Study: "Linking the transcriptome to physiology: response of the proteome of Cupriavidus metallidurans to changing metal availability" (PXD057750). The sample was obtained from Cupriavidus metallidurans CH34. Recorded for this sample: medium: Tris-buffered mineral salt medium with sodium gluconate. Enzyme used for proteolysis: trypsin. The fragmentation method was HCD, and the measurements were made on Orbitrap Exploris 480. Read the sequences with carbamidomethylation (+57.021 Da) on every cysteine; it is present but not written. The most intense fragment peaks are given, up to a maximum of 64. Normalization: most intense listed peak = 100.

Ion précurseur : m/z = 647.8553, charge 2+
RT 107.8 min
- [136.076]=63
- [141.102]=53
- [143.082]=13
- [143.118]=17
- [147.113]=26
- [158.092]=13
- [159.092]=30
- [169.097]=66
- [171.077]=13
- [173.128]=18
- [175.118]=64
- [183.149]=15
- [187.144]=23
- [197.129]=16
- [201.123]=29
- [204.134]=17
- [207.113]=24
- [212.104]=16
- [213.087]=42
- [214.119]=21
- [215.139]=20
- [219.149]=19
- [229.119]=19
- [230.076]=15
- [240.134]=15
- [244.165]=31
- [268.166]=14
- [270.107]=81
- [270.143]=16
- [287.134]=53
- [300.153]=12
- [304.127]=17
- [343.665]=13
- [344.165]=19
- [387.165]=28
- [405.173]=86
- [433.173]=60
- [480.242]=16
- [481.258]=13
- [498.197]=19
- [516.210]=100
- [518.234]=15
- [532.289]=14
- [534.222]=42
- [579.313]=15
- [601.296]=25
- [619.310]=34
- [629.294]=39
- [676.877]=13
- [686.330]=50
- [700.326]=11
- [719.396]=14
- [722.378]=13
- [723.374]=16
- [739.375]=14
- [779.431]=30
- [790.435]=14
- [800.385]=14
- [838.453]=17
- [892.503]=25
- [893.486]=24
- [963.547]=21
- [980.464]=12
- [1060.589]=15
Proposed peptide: YAPAISLVFEGK (prob. 90%)
Theoretical neutral mass: 1293.6969 Da
Precursor mass error: -0.6 ppm
Protein: 6-phosphogluconate dehydrogenase, NAD-binding (Rmet_4431, Q1LEY0)
Protein's organism: Cupriavidus metallidurans
Order taken from the database: Y1-A2, S6-L7, F9-E10
Fragment annotation:
* 136.08 = imm(Y)
* 779.43 = y7
* 147.11 = y1
* 892.50 = y8
* 207.11 = a2
* 963.55 = y9
* 204.13 = y2
* 480.24 = y4
* 579.31 = y5
* 1060.59 = y10